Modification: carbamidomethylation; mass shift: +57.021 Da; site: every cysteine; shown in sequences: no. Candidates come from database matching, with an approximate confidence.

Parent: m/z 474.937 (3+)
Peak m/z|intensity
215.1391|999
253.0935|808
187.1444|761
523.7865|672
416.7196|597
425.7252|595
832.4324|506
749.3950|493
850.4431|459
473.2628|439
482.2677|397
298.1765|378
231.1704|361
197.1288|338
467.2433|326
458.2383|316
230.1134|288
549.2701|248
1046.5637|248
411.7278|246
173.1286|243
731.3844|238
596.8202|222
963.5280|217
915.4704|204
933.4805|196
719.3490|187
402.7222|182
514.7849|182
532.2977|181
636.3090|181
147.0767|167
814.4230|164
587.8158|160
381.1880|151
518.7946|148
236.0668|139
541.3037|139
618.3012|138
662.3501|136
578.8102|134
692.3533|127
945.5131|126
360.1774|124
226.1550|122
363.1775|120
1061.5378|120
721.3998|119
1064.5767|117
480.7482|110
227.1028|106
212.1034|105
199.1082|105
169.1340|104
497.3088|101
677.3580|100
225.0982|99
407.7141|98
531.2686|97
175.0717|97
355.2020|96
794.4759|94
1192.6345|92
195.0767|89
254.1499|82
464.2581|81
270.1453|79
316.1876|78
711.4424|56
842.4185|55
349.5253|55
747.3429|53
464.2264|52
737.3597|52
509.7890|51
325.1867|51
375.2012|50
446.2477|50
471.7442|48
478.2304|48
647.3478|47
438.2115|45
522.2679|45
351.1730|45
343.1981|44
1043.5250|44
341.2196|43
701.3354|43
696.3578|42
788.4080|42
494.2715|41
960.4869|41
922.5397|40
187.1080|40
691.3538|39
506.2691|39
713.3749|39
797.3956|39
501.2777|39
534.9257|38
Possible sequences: {"DHKGPTITLTQIV": "high, 99%"}
PTMs: none
Calculated monoisotopic mass: 1421.7878 Da
Organism: Mus musculus
Order not fixed by the main ion series: D1-H2, P5-T6, I12-V13
Assigned peaks: y(2) at 231.1704, b(2) at 253.0935, b(3) at 381.1880, b(4) at 438.2115, b(6) at 636.3090, b(7) at 749.3950, b(7)++ at 375.2012, b(8) at 850.4431, b(8)++ at 425.7252, b(9) at 963.5280, b(9)++ at 482.2677, b(10) at 1064.5767, b(11) at 1192.6345, b(11)++ at 596.8202, y(3)-H2O at 341.2196, b(3)-H2O at 363.1775, b(6)-H2O at 618.3012, b(7)-H2O at 731.3844, b(8)-H2O at 832.4324, b(8)-H2O++ at 416.7196, b(9)-H2O at 945.5131, b(9)-H2O++ at 473.2628, b(10)-H2O at 1046.5637, b(10)-H2O++ at 523.7865, b(11)-H2O++ at 587.8158, a(2) at 225.0982, a(7) at 721.3998, int. TI-CO at 187.1444, int. TI-H2O at 197.1288, int. PT at 199.1082, int. TQ-H2O at 212.1034, int. TI at 215.1391, int. TQ at 230.1134, int. TIT-H2O at 298.1765, int. TIT at 316.1876, int. LTQ-H2O at 325.1867, int. LTQ at 343.1981

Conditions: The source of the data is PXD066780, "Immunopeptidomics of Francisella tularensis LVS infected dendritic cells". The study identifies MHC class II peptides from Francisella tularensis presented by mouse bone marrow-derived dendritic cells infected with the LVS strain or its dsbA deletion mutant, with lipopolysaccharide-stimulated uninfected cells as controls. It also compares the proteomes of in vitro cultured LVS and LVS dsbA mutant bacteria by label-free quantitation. Digestion: none; peptides measured without protease treatment. Note that the instrument was Q Exactive.